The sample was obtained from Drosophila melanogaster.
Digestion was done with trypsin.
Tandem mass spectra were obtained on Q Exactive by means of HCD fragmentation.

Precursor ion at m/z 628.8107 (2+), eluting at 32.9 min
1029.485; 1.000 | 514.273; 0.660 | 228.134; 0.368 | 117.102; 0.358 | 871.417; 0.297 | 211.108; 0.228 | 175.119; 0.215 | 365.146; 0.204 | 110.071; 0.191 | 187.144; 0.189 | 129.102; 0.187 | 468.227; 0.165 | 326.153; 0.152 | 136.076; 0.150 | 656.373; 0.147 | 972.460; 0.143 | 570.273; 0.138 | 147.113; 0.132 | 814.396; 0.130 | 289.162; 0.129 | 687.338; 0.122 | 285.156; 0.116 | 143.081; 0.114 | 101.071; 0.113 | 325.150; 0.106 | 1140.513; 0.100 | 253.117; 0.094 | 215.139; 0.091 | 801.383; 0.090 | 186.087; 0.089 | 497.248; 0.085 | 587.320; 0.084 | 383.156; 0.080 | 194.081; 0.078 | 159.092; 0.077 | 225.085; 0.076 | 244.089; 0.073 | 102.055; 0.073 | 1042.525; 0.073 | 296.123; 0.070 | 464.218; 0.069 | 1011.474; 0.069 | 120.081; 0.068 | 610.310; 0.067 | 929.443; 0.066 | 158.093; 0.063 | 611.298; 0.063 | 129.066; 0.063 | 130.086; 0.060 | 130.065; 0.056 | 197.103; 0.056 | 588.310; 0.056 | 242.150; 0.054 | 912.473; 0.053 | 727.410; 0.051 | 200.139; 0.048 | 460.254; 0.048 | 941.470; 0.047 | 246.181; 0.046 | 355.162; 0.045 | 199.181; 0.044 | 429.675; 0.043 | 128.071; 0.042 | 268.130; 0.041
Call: VQGTGWNPQGGR (almost certain)
Modifications: none | Monoisotopic mass: 1255.6058 Da | Matched intensity: 50% | Backbone bonds with an ion: 7 of 11 | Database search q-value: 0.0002 | Observed mass: 1255.607 Da | Order taken from the database: V1-Q2, W6-N7, P8-Q9
Assignments: 101.071 is Imm-Q; 158.093 is y1-17; 159.092 is Imm-W; 175.119 is y1; 186.087 is int QG; 200.139 is a2; 211.108 is b2-17; 228.134 is b2; 268.130 is b3-17; 285.156 is b3; 289.162 is y3; 497.248 is y5-17; 514.273 is y5; 570.273 is y11-18^2+; 611.298 is b6-18; 814.396 is y7; 871.417 is y8; 972.460 is y9; 1011.474 is y10-18; 1029.485 is y10; 1140.513 is y11-17